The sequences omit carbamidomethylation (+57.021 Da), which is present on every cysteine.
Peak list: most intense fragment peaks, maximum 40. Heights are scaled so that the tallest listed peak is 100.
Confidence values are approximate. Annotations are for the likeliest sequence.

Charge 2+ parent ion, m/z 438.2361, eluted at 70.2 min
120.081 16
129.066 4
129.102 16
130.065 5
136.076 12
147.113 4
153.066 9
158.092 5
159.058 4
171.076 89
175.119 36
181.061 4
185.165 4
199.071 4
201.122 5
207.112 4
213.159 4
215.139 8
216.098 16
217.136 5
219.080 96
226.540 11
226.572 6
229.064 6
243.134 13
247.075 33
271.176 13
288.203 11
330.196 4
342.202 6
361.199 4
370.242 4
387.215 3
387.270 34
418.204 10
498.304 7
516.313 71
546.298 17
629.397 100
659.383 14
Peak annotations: 175.12: y1+, 288.20: y2+, 387.27: y3+, 516.31: y4+, 629.40: y5+, 247.08: b2+, 158.09: y1-NH3+, 271.18: y2-NH3+, 370.24: y3-NH3+, 498.30: y4-H2O+, 229.06: b2-H2O+, 219.08: a2+, 185.17: int. VL-CO, 213.16: int. VL, 215.14: int. LE-CO, 243.13: int. LE, 342.20: int. LEV
Leading candidate: DMLEVLR, 0.99
Calculated monoisotopic mass: 874.4582 Da
Bond coverage: 5 of 6
Organism: Fervidobacterium pennivorans
Observed mass: 874.458 Da
Cleavage: one end was not made by the enzyme

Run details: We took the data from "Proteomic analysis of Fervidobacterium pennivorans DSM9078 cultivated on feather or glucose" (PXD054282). Species sampled: Fervidobacterium pennivorans DSM 9078. Sample conditions: strain: DSM 9078; genome: CP003260. For digestion, trypsin was used. Instrument for these spectra: Orbitrap Exploris 480.